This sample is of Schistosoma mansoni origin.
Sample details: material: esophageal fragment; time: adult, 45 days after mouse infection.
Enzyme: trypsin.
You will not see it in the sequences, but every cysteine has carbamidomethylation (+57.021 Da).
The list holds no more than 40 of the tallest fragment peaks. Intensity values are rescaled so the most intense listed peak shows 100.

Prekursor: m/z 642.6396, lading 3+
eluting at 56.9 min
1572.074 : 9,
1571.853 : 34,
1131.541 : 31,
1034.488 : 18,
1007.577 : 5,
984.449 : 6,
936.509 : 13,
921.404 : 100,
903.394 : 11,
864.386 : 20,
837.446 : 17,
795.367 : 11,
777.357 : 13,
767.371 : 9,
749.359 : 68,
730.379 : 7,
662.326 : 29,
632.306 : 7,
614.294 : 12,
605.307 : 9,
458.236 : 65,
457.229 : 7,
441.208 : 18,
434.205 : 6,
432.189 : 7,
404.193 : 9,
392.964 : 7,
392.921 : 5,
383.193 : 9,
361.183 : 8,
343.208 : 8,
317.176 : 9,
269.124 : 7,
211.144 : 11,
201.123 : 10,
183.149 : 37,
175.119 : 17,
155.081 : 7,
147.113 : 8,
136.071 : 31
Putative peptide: YSIGGPGYPIGDSGFPGER
Conf.: 99%
Modified residues: none; Calculated mass: 1924.8955 Da; Precursor mass error: +0.7 ppm; Explained intensity: 74%; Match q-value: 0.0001; From protein: Annexin (G4VI63); Neutral mass: 1924.897 Da; Order not fixed by the main ion series: Y1-G7, G17-E18
Peak assignments: GP internal = 155.081; y1 = 175.119; PI-CO internal = 183.149; SI internal = 201.123; PI internal = 211.144; GGPG internal = 269.124; y3 = 361.183; PIGD internal = 383.193; y4-NH3 = 441.208; y4 = 458.236; y5 = 605.307; b7-H2O = 614.294; b7 = 632.306; y6 = 662.326; y7 = 749.359; a8 = 767.371; b8-H2O = 777.357; b8 = 795.367; y8 = 864.386; y9-H2O = 903.394; y9 = 921.404; y10 = 1034.488; y11 = 1131.541